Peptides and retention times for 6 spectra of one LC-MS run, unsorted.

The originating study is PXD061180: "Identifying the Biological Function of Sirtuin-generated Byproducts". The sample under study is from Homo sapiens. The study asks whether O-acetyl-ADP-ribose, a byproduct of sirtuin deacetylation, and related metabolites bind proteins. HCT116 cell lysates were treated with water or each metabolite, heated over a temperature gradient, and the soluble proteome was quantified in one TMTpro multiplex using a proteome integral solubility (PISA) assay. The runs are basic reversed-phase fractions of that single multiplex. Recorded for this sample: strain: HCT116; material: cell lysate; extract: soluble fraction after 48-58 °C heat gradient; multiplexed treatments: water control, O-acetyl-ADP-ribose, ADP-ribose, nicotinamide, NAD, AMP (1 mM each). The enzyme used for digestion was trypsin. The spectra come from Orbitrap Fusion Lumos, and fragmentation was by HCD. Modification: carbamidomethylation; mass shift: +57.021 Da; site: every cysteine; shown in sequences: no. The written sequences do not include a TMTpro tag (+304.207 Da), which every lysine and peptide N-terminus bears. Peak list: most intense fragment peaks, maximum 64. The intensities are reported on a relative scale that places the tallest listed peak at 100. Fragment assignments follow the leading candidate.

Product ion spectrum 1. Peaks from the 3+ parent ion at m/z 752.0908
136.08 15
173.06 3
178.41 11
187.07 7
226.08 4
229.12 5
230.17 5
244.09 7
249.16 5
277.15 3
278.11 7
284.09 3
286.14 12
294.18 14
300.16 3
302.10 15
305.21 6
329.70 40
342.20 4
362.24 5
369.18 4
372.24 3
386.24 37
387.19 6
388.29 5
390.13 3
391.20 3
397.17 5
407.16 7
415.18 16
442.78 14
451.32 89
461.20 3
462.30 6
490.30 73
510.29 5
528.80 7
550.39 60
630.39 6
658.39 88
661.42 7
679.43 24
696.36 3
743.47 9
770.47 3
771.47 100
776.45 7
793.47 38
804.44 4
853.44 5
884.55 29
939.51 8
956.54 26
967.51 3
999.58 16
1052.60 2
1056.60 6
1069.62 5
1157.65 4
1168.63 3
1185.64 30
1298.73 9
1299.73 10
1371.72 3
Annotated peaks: 451.32 (y1); 550.39 (y2); 679.43 (y3); 793.47 (y4); 956.54 (y5); 1069.62 (y6); 362.24 (b1); 490.30 (b2); 658.39 (b4); 771.47 (b5); 884.55 (b6); 999.58 (b7); 1056.60 (b8); 1185.64 (b9); 1298.73 (b10); 661.42 (y3-H2O); 776.45 (y4-NH3); 939.51 (y5-NH3); 1052.60 (y6-NH3); 462.30 (a2); 630.39 (a4); 743.47 (a5); 1157.65 (a9); 173.06 (int. DG); 187.07 (int. GE); 226.08 (int. NE-H2O); 229.12 (int. ID); 244.09 (int. NE); 249.16 (int. LY-CO); 277.15 (int. LY); 278.11 (int. YN); 284.09 (int. DGE-H2O); 286.14 (int. IDG); 300.16 (int. GEL); 302.10 (int. DGE); 342.20 (int. IID); 391.20 (int. LYN); 407.16 (int. YNE); 415.18 (int. IDGE); 510.29 (int. PAIID); 136.08 (Imm-Y); 305.21 (intact tag); 1299.73 (b10 iso1)
Top candidate: GQPAIIDGELYNEVK
Assignment confidence: secure, 99%
Eluted at 59.9 min

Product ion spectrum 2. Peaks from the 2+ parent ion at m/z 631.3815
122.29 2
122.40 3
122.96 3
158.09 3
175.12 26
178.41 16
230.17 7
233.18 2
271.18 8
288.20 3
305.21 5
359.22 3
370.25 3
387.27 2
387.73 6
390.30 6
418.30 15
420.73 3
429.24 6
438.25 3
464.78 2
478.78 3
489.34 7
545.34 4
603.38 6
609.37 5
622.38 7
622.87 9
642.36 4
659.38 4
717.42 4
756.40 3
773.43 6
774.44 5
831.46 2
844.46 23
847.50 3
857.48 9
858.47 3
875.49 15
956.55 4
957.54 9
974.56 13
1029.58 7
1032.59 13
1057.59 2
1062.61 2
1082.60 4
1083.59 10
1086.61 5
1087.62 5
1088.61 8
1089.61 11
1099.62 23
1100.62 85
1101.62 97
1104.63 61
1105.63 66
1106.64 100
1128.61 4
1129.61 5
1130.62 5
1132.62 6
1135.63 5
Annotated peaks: 175.12 (y1); 288.20 (y2); 387.27 (y3); 545.34 (y5); 659.38 (y6); 773.43 (y7); 844.46 (y8); 418.30 (b1); 489.34 (b2); 603.38 (b3); 717.42 (b4); 774.44 (b5); 875.49 (b6); 974.56 (b7); 158.09 (y1-NH3); 271.18 (y2-NH3); 370.25 (y3-NH3); 642.36 (y6-NH3); 756.40 (y7-NH3); 857.48 (b6-H2O); 858.47 (b6-NH3); 956.55 (b7-H2O); 390.30 (a1); 847.50 (a6); 622.38 (prec-H2O^2); 622.87 (prec-NH3^2); 305.21 (intact tag)
Top candidate: LANNGTVLR
Assignment confidence: secure, 99%
Eluted at 19.5 min

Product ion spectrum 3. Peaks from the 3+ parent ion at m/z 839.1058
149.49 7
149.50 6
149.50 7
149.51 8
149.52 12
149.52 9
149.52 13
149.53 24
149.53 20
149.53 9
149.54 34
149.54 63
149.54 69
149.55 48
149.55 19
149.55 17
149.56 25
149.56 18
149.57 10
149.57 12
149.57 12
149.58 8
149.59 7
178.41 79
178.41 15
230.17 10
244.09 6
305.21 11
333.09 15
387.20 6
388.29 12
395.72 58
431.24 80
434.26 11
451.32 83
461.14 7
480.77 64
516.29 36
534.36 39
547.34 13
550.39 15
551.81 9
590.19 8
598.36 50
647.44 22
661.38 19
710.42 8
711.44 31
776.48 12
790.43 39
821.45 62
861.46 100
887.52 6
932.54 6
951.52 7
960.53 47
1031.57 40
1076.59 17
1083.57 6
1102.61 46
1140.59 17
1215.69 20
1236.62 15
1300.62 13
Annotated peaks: 451.32 (y1); 598.36 (y2); 711.44 (y3); 1083.57 (y6); 1140.59 (y7); 1300.62 (y8); 434.26 (b1); 547.34 (b2); 661.38 (b3); 790.43 (b4); 861.46 (b5); 960.53 (b6); 1031.57 (b7); 1102.61 (b8); 1215.69 (b9); 534.36 (y2-CH4SO); 647.44 (y3-CH4SO); 776.48 (y4-CH4SO); 951.52 (y5-NH3); 1076.59 (y7-CH4SO); 1236.62 (y8-CH4SO); 932.54 (a6); 333.09 (int. CGD); 461.14 (int. CGDQ); 305.21 (intact tag)
Top candidate: ELNEAVAALCGDQEIM[+15.9949]K
Assignment confidence: secure, 99%
Eluted at 68.4 min

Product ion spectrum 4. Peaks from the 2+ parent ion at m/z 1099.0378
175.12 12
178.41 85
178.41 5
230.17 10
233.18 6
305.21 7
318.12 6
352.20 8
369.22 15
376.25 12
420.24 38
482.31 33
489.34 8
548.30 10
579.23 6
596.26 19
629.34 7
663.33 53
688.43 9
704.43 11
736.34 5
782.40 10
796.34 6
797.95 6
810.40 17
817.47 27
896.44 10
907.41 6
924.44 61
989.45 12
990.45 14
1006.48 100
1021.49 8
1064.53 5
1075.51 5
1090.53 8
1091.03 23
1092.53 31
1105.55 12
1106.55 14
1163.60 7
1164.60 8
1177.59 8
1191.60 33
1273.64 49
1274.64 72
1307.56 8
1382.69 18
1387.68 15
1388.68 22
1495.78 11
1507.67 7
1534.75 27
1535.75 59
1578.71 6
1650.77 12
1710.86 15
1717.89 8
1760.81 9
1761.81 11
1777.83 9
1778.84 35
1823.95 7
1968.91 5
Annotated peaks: 175.12 (y1); 596.26 (y4); 796.34 (y6); 1006.48 (y8); 1105.55 (y9); 1273.64 (y11); 1387.68 (y12); 1534.75 (y13); 1777.83 (y15); 420.24 (b1); 548.30 (b2); 663.33 (b3); 810.40 (b4); 924.44 (b5); 1021.49 (b6); 1092.53 (b7); 1191.60 (b8); 318.12 (y2-NH3); 579.23 (y4-NH3); 989.45 (y8-NH3); 1760.81 (y15-NH3); 907.41 (b5-NH3); 1075.51 (b7-NH3); 782.40 (a4); 896.44 (a5); 1064.53 (a7); 1163.60 (a8); 1090.53 (prec-NH3^2); 305.21 (intact tag); 990.45 (y8-NH3 iso1); 1106.55 (y9 iso1); 1164.60 (a8 iso1); 1274.64 (y11 iso1); 1388.68 (y12 iso1); 1761.81 (y15-NH3 iso1)
Top candidate: DQDFNPAVPLAENFCR
Assignment confidence: secure, 99%
Eluted at 65.4 min

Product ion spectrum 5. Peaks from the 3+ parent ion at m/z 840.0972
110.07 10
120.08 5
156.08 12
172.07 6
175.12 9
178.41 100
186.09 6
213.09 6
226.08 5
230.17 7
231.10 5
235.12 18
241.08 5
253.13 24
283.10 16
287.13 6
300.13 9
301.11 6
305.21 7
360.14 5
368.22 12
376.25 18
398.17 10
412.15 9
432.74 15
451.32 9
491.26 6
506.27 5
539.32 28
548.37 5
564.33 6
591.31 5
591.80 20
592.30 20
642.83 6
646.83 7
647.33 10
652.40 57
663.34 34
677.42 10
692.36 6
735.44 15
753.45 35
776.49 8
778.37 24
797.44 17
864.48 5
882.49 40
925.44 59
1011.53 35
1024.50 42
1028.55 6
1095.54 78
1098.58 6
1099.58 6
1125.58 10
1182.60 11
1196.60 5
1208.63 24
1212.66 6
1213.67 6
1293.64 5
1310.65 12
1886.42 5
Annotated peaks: 175.12 (y1); 491.26 (y4); 592.30 (y5); 663.34 (y6); 778.37 (y7); 925.44 (y8); 1024.50 (y9); 1095.54 (y10); 1208.63 (y11); 376.25 (b1); 539.32 (b2); 652.40 (b3); 753.45 (b4); 882.49 (b5); 1011.53 (b6); 1125.58 (b7); 1182.60 (b8); 1310.65 (b9); 735.44 (b4-H2O); 864.48 (b5-H2O); 1293.64 (b9-NH3); 172.07 (int. NG); 186.09 (int. GQ); 213.09 (int. TE-H2O); 231.10 (int. TE); 283.10 (int. ENG-H2O); 287.13 (int. ATN); 300.13 (int. NGQ); 301.11 (int. ENG); 360.14 (int. TEE); 120.08 (Imm-F); 305.21 (intact tag)
Top candidate: AYLTEENGQIAVFDATNTTR
Assignment confidence: secure, 99%
Eluted at 57.9 min

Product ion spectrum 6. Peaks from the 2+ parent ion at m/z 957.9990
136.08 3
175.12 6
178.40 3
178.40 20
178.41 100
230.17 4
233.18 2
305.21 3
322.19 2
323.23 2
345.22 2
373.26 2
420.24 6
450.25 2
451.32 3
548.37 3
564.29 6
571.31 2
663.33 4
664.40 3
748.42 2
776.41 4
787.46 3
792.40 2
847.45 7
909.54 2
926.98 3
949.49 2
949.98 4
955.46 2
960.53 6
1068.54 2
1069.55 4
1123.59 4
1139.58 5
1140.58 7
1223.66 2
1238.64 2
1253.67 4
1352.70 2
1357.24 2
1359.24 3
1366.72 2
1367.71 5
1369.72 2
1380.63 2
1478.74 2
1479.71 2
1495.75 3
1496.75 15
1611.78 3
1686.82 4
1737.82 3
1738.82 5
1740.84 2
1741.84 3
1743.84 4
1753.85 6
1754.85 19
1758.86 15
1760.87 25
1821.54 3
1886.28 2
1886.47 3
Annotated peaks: 175.12 (y1); 322.19 (y2); 450.25 (y3); 564.29 (y4); 792.40 (y6); 955.46 (y7); 1068.54 (y8); 1139.58 (y9); 1366.72 (y11); 1495.75 (y12); 420.24 (b1); 663.33 (b3); 776.41 (b4); 847.45 (b5); 960.53 (b6); 1123.59 (b7); 748.42 (a4); 136.08 (Imm-Y); 305.21 (intact tag)
Top candidate: DENLALYVENQFR
Assignment confidence: secure, 99%
Eluted at 73.6 min